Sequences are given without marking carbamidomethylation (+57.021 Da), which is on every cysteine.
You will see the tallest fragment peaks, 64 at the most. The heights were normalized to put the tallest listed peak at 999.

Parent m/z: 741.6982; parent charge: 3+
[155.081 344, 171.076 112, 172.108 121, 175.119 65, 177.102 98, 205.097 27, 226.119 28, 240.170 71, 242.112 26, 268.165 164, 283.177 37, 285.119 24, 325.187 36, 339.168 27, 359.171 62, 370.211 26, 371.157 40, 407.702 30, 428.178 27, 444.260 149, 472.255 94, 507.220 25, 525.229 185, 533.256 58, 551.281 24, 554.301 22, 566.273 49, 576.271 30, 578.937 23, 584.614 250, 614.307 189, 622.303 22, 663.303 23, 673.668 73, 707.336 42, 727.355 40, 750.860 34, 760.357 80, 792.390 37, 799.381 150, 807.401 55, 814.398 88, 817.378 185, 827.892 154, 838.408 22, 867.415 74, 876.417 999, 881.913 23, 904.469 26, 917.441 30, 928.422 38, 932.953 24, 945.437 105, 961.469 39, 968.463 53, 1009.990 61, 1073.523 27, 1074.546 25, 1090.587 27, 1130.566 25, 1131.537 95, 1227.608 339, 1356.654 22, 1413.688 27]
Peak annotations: 175.119 is y1 +R, 576.271 is y6, 663.303 is y7 +S, 760.357 is y8 +P, 817.378 is y9 +G, 945.437 is y10 +Q, 1073.523 is y11 +K, 1227.608 is y13 +PG, 614.307 is y13^2, 1356.654 is y14 +E, 707.336 is y15^2 +G, 750.860 is y16^2 +S, 799.381 is y17^2 +P, 827.892 is y18^2 +G, 876.417 is y19^2 +P, 932.953 is y20^2 +L, 961.469 is y21^2 +G, 1009.990 is y22^2 +P, 673.668 is y22^3, 205.097 is b2 +GF, 359.171 is b4 +PG, 472.255 is b5 +L, 867.415 is y19-H2O^2, 177.102 is a2, 444.260 is a5, 155.081 is internal PG, 242.112 is internal GPS, 268.165 is internal PGL, 283.177 is internal PGK, 325.187 is internal GLPG, 339.168 is internal PGPS, 371.157 is internal PSGE, 525.229 is internal PGPSGE
Putative peptide: GFPGLPGPSGEPGKQGPSGASGER
Match probability: 99%
Close rivals: -
Modifications: none
Formula: C95H147N29O33
Monoisotopic mass: 2222.0716 Da
Error: +0.5 ppm
Bonds covered: 17 of 23
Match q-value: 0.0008
Species: Homo sapiens
Observed mass: 2222.073 Da

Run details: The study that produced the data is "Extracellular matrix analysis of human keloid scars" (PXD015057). Sample organism: Homo sapiens. Experimental condition: material: dermis (de-epithelialized skin); extract: 4 M guanidine hydrochloride (integral ECM fraction). The proteins underwent trypsin digestion. Instrument for these spectra: Q Exactive.